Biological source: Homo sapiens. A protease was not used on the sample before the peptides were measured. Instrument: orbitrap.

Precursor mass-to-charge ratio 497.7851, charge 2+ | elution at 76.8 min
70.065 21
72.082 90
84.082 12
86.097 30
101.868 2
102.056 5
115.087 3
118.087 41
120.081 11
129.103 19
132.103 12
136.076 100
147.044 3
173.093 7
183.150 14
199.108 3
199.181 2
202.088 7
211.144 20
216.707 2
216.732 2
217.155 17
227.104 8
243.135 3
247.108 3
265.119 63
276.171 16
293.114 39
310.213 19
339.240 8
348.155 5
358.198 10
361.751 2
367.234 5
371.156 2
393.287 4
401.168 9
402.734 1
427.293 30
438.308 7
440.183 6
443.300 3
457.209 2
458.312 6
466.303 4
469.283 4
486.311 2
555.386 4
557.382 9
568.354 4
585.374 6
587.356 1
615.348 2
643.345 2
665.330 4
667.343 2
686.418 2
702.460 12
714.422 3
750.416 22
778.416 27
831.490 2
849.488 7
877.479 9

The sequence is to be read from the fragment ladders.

The precursor ion at m/z 497.7851 carries charge 2+, so its neutral mass is 993.556 Da.

Starting from water plus a proton (19.018), the y series reads from the C-terminus:
y1 118.087: +99.069 = V
y2 217.155: +99.068 = V
y4 427.293: +210.138 = a gap (could be L/I + P, in either order)
y5 555.386: +128.093 = K
y6 702.460: +147.074 = F
Beyond the last y ion, up to the whole peptide (MH+): 292.10 = a gap (could be E + Y, in either order)

With a proton (1.007) as the starting point, the b ladder from the N-terminus reads:
b2 293.114: +292.107 = a gap (could be E + Y, in either order)
b3 440.183: +147.069 = F
b5 665.330: +225.147 = a gap (could be K + P, in either order)
b6 778.416: +113.086 = L/I
b7 877.479: +99.063 = V
MH+ minus water minus the last b ion: 99.07 = V

Between the cleavages of b 665.330 and y 427.293, by the precursor mass: 97.05 = P

The steps fix {292.107}FKPLVV, where a mass stands for residues that they leave open. Each L may be isoleucine.

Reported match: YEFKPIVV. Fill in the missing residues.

YE weighs 292.106, for the gap of 292.107.
Calculated mass 993.554 Da; observed 993.556 Da.

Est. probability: 99%
Identified fragments: imm P at 70.065 | imm V at 72.082 | imm K-NH3 at 84.082 | imm L/I at 86.097 | imm E at 102.056 | y1 at 118.087 | imm F at 120.081 | imm Y at 136.076 | int. PI-CO at 183.150 | int. PI at 211.144 | y2 at 217.155 | a2 at 265.119 | int. FK at 276.171 | b2 at 293.114 | int. PIV at 310.213 | int. KPI at 339.240 | y4 at 427.293 | int. KPIV at 438.308 | b3 at 440.183 | int. FKPI at 486.311 | y5 at 555.386 | b5 at 665.330 | y6 at 702.460 | a6 at 750.416 | b6 at 778.416 | a7 at 849.488 | b7 at 877.479